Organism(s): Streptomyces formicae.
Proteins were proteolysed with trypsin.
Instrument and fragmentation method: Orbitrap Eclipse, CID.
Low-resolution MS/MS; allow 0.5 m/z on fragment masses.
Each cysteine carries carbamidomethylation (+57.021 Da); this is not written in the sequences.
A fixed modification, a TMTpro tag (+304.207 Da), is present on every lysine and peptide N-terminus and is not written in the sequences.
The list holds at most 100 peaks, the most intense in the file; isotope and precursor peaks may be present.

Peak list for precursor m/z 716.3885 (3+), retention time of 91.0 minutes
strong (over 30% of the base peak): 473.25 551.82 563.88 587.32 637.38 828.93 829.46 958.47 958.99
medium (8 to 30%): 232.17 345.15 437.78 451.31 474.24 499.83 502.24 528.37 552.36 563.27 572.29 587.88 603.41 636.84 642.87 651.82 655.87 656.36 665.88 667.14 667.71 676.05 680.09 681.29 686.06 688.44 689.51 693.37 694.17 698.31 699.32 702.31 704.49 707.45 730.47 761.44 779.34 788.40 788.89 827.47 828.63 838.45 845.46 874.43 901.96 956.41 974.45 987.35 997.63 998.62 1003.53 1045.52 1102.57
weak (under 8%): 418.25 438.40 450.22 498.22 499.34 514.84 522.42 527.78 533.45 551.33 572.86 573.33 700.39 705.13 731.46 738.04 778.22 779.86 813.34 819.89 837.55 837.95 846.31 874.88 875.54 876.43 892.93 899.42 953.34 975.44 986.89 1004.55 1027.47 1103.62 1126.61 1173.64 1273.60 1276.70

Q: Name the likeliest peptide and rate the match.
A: IIDDIEVAEDGTVQLGR
Est. probability: 99%

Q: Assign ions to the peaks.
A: 828.93 [b13-H2O(2+)], 473.25 [y4], 958.47 [b15(2+)], 637.38 [y12(2+)], 587.32 [b8(2+)], 563.88 [y11-H2O(2+)], 551.82 [b7(2+)], 845.46 [y8], 1003.53 [b6], 730.47 [y7], 345.15 [y3], 474.24 [y4 13C], 974.45 [y9], 1102.57 [b7], 788.40 [b12(2+)], 572.29 [y5], 656.36 [y6-NH3], 874.43 [b5], 651.82 [b9(2+)], 761.44 [b4], 642.87 [b9-H2O(2+)], 779.34 [b12-H2O(2+)], 901.96 [b14(2+)], 232.17 [y2], 956.41 [y9-H2O], 1045.52 [y10], 731.46 [y7 13C], 837.95 [b13(2+)], 1004.55 [b6 13C], 572.86 [y11(2+)], 738.04 [b11(2+)], 1027.47 [y10-H2O], 975.44 [y9 13C], 846.31 [y8 13C], 418.25 [b1], 1173.64 [b8], 1103.62 [b7 13C], 1273.60 [y12], 892.93 [b14-H2O(2+)]

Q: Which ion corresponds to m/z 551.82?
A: Ion b7(2+) is the peak at m/z 551.82: the first 7 residues (IIDDIEV), charge 2+.

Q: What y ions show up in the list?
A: y2, y3, y4, y5, y7, y8, y9, y10, y11 and y12.

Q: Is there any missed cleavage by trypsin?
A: There are none.